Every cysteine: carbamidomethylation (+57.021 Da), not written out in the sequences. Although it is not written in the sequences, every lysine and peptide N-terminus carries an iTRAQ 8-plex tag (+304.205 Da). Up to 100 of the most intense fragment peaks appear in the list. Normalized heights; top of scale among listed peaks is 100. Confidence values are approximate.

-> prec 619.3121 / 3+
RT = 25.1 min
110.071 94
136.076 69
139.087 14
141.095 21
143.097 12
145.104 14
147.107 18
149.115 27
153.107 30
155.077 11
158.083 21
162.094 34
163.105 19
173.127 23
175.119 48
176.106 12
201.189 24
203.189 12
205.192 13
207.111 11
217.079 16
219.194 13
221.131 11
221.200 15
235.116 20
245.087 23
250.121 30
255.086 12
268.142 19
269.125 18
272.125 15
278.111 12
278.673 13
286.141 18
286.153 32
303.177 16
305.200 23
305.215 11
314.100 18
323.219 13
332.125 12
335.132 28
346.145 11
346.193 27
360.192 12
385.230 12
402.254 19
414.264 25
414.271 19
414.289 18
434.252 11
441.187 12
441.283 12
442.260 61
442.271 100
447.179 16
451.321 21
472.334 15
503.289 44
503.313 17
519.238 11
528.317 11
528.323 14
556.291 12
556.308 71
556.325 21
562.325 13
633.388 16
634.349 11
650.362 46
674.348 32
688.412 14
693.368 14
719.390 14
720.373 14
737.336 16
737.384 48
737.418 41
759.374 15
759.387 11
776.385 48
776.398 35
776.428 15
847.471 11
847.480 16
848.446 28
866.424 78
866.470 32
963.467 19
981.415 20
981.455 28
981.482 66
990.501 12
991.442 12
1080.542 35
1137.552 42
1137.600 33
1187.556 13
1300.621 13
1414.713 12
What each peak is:
* 175.119 = y1
* 303.177 = y2
* 503.289 = y4
* 650.362 = y5
* 737.384 = y6
* 866.424 = y7
* 981.455 = y8
* 1080.542 = y9
* 1137.552 = y10
* 1300.621 = y11
* 442.271 = b1
* 556.308 = b2
* 719.390 = b3
* 360.192 = b3++
* 776.398 = b4
* 990.501 = b6
* 286.153 = y2-NH3
* 720.373 = y6-NH3
* 963.467 = y8-H2O
* 759.374 = b4-NH3
* 414.271 = a1
* 528.317 = a2
* 272.125 = internal GVD
* 335.132 = internal NYG
* 110.071 = imm H
* 136.076 = imm Y
* 305.215 = intact tag
Sequences that fit:
  HNYGVDESFTVQR 99%
Mods: only the fixed ones; Bonds covered: 11 of 12; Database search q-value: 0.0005; Protein's organism: Felis catus; Observed mass: 1854.914 Da; Order not fixed by the main ion series: T10-V11

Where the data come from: The specimen is from Felis catus. Sample details: time: 7 days post-infection. Protein digestion was performed with trypsin. Instrument | TripleTOF 5600.